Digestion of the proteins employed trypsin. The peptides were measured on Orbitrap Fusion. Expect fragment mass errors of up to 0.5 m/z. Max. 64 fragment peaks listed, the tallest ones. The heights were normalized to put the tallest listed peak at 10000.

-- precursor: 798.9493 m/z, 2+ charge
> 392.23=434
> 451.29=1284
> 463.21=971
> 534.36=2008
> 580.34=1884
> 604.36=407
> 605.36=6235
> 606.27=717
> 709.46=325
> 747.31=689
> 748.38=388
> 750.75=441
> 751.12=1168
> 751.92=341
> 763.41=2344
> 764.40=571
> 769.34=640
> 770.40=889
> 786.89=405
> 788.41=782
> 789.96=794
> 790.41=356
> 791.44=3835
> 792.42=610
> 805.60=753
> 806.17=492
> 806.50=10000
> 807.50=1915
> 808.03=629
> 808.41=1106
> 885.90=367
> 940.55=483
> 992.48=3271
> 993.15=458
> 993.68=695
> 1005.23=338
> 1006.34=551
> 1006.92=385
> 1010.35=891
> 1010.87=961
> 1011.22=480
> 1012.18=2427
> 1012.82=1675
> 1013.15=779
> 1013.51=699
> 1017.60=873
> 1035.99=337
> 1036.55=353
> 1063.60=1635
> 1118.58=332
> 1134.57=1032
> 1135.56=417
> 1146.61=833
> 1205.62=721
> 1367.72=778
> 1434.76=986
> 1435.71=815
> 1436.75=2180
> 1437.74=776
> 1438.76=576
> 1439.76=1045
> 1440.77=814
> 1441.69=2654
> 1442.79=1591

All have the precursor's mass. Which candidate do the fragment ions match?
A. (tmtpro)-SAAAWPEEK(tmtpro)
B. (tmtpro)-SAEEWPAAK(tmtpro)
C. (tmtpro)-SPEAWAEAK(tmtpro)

A, (tmtpro)-SAAAWPEEK(tmtpro). Number of matched b and y ions: 15 for A, 7 for B and 4 for C.

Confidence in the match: 99%
Annotation: {"392.23": "b1", "451.29": "y1", "463.21": "b2", "534.36": "b3", "580.34": "y2", "605.36": "b4", "606.27": "b4 13C", "709.46": "y3", "763.41": "a5", "788.41": "y4-H2O", "789.96": "precursor-H2O^2", "791.44": "b5", "792.42": "b5 13C", "806.50": "y4", "807.50": "y4 13C", "992.48": "y5", "1017.60": "b7", "1063.60": "y6", "1118.58": "a8", "1134.57": "y7", "1135.56": "y7 13C", "1146.61": "b8", "1205.62": "y8"}